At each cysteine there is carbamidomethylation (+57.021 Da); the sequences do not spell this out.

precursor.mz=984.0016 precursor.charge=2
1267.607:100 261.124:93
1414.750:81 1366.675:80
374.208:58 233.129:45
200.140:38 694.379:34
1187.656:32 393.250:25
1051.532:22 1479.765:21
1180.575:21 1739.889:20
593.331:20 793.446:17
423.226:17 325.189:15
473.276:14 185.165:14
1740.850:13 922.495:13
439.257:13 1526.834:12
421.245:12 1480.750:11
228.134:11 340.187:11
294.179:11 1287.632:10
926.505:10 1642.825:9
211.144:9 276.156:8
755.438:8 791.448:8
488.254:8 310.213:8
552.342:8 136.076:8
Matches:
- NLPYIVSEEEVTGLFEK	99%
Modified residues: none; Formula: C90H139N19O30; Calculated monoisotopic mass: 1965.9935 Da; Backbone bonds with an ion: 13 of 16; Precursor neutral mass: 1965.989 Da
Peaks accounted for:
1267.607:100(y11) 261.124:93(internal PY)
1414.750:81(n/a) 1366.675:80(y12)
374.208:58(internal LPY) 233.129:45(internal PY-CO)
200.140:38(a2) 694.379:34(y6)
1187.656:32(n/a) 393.250:25(n/a)
1051.532:22(y9) 1479.765:21(y13)
1180.575:21(y10) 1739.889:20(y15)
593.331:20(y5) 793.446:17(y7)
423.226:17(y3) 325.189:15(b3)
473.276:14(internal PYIV) 185.165:14(n/a)
1740.850:13(n/a) 922.495:13(y8)
439.257:13(n/a) 1526.834:12(n/a)
421.245:12(n/a) 1480.750:11(n/a)
228.134:11(b2) 340.187:11(n/a)
294.179:11(n/a) 1287.632:10(n/a)
926.505:10(n/a) 1642.825:9(y14)
211.144:9(internal LP) 276.156:8(y2)
755.438:8(n/a) 791.448:8(n/a)
488.254:8(b4) 310.213:8(n/a)
552.342:8(n/a) 136.076:8(imm. Y)

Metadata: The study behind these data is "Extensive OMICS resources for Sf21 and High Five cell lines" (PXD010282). The study's record names Spodoptera frugiperda and Trichoplusia ni. Conditions of this sample: strain: High Five; material: cells; extract: tryptic peptides, high pH reversed-phase prefractionated; method: MaxQuant Andromeda peak list, HCD FTMS. Peptides were generated by digestion with trypsin. Multiply charged fragments may be listed at their singly charged m/z, since the data were charge-deconvoluted.